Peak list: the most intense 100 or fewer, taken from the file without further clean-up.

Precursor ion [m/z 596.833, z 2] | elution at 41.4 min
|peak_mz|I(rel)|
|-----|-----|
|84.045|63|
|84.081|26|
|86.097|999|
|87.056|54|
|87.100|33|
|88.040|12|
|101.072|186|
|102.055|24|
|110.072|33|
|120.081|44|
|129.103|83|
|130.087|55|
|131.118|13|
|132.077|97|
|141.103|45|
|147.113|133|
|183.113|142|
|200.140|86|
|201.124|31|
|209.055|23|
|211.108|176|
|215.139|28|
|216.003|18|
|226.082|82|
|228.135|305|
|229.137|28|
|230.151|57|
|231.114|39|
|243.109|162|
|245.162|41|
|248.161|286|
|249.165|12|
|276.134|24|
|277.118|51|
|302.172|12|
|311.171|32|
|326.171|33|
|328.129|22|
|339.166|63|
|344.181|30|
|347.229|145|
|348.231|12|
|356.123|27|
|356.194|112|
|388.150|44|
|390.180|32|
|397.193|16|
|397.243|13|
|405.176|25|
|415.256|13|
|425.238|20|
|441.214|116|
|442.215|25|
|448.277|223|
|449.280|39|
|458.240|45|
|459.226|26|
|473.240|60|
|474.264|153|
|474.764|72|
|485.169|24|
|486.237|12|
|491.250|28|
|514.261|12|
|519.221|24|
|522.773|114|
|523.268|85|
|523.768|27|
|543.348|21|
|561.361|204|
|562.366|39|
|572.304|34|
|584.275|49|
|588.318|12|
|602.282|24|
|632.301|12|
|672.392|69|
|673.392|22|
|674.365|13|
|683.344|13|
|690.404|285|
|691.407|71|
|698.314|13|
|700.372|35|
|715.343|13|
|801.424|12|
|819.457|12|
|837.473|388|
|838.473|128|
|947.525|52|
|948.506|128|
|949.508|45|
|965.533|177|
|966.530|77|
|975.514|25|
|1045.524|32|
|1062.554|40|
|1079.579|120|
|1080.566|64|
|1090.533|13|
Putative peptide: INQFELTVTK (0.99)
Modifications: none; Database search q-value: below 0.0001; Protein match: Cytochrome c oxidase subunit 2 (cyoA, Q0RFI0); Protein positions: 197-206; Protein's organism: Frankia alni; Order not fixed by the main ion series: none
Peaks accounted for: [(86.097, "L/I immonium"), (837.473, "y7"), (228.135, "b2"), (248.161, "y2"), (690.404, "y6"), (448.277, "y4"), (561.361, "y5"), (101.072, "Q immonium"), (965.533, "y8"), (211.108, "b2-NH3"), (243.109, "internal-NQ"), (474.264, "y8-H2O^2"), (347.229, "y3"), (183.113, "internal-TV-H2O"), (147.113, "y1"), (838.473, "y7+i"), (948.506, "y8-NH3"), (1079.579, "y9"), (356.194, "b3"), (200.140, "a2"), (129.103, "y1-H2O"), (966.530, "y8+i"), (474.764, "y8-H2O^2+i"), (691.407, "y6+i"), (672.392, "y6-H2O"), (84.045, "E-H2O immonium"), (339.166, "b3-NH3"), (230.151, "y2-H2O"), (130.087, "y1-NH3"), (87.056, "N immonium"), (947.525, "y8-H2O"), (277.118, "internal-FE"), (949.508, "y8-NH3+i"), (120.081, "F immonium"), (1062.554, "y9-NH3"), (449.280, "y4+i"), (562.366, "y5+i"), (326.171, "internal-ELT-H2O"), (87.100, "L/I immonium+i"), (390.180, "internal-NQF"), (201.124, "internal-TV"), (344.181, "internal-ELT"), (491.250, "internal-FELT"), (229.137, "b2+i"), (215.139, "internal-LT"), (84.081, "K-NH3 immonium"), (405.176, "internal-QFE"), (276.134, "internal-QF"), (102.055, "E immonium"), (519.221, "internal-NQFE"), (673.392, "y6-H2O+i"), (543.348, "y5-H2O"), (415.256, "internal-LTVT"), (249.165, "y2+i"), (302.172, "internal-TVT"), (632.301, "b5"), (588.318, "parent-NH3^2"), (819.457, "y7-H2O"), (486.237, "b4-NH3"), (348.231, "y3+i")]

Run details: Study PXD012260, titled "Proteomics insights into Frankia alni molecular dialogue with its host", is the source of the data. The biological source of the sample is Frankia alni ACN14a. Protein digestion was performed with trypsin. Measurements were performed with Q Exactive as the instrument.